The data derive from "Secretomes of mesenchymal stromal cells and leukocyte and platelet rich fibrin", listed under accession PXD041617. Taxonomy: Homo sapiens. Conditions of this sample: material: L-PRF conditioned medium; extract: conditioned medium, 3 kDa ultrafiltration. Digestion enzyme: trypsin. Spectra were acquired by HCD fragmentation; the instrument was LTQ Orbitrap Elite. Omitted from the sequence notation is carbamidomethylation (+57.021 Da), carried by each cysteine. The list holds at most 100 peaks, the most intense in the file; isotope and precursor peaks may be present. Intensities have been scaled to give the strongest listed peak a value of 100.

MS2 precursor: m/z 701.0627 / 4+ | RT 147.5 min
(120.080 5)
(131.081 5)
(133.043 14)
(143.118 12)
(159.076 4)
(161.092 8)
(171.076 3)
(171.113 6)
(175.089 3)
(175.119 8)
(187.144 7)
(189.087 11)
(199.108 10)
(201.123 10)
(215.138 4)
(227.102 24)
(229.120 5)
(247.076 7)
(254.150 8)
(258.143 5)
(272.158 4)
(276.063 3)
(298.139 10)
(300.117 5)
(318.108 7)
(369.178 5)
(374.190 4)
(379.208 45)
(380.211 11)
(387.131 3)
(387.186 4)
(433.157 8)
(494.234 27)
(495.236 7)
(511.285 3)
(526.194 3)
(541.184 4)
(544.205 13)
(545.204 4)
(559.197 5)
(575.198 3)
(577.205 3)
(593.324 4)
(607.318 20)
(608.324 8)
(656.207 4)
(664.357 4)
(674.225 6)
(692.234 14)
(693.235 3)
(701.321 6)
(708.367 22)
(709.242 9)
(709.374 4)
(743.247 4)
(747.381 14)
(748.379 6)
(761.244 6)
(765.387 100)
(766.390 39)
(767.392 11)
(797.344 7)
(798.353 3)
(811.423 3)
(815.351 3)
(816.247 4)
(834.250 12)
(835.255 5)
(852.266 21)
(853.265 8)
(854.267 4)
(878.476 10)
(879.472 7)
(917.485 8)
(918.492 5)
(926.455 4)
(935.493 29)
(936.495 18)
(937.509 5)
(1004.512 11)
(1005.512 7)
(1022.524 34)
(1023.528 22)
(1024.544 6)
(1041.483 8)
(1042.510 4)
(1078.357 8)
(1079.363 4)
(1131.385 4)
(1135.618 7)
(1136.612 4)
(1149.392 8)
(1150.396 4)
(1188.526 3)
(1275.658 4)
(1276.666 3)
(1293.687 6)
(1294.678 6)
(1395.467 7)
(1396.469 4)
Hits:
1. TSEDGSDCPEAMDLGTLSGIGTLDGFR (99%)
Mods: only the fixed ones
Molecular formula: C114H181N31O47S2
Calculated mass: 2800.2168 Da
Mass error: +1.8 ppm
Bond coverage: 19 of 26
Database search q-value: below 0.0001
Species: Homo sapiens
Measured neutral mass: 2800.222 Da
Peptide ends: one end was not made by the enzyme
Stretches of unproven order: T1-S2, E3-D4, G5-S6, P9-E10, M12-D13, G15-T16, G25-F26
Ions assigned: 120.080 [Imm-F] | 131.081 [int(GT-CO)] | 133.043 [Imm-C(cam)] | 143.118 [int(LG-CO)] | 159.076 [int(GT)] | 161.092 [a2] | 171.076 [b2-H2O] | 171.113 [int(LG)] | 175.119 [y1] | 187.144 [int(TL-CO)] | 189.087 [b2] | 199.108 [int(PE-CO)] | 201.123 [int(LS)] | 215.138 [int(TL)] | 227.102 [int(PE)] | 229.120 [int(DL)] | 247.076 [int(MD)] | 254.150 [int(LGT-H2O)] | 258.143 [int(LSG)] | 272.158 [int(LGT)] | 276.063 [int(DC)] | 298.139 [int(PEA)] | 300.117 [b3-H2O] | 374.190 [y7-H2O²⁺] | 379.208 [y3] | 380.211 [y3+i] | 387.131 [int(CPE)] | 387.186 [int(DLGT)] | 433.157 [b4] | 494.234 [y4] | 495.236 [y4+i] | 544.205 [int(PEAMD)] | 545.204 [int(PEAMD)+i] | 559.197 [b6-H2O] | 577.205 [b6] | 607.318 [y5] | 608.324 [y5+i] | 674.225 [b7-H2O] | 692.234 [b7] | 693.235 [b7+i] | 708.367 [y6] | 709.374 [y6+i] | 747.381 [y7-H2O] | 748.379 [y7-H2O+i] | 765.387 [y7] | 766.390 [y7+i] | 767.392 [y7+2i] | 834.250 [b8-H2O] | 835.255 [b8-H2O+i] | 852.266 [b8] | 853.265 [b8+i] | 854.267 [b8+2i] | 878.476 [y8] | 879.472 [y8+i] | 917.485 [y9-H2O] | 918.492 [y9-H2O+i] | 935.493 [y9] | 936.495 [y9+i] | 1004.512 [y10-H2O] | 1005.512 [y10-H2O+i] | 1022.524 [y10] | 1023.528 [y10+i] | 1078.357 [b10] | 1079.363 [b10+i] | 1131.385 [b11-H2O] | 1135.618 [y11] | 1136.612 [y11+i] | 1149.392 [b11] | 1150.396 [b11+i] | 1275.658 [y13-H2O] | 1276.666 [y13-H2O+i] | 1293.687 [y13] | 1395.467 [b13] | 1396.469 [b13+i]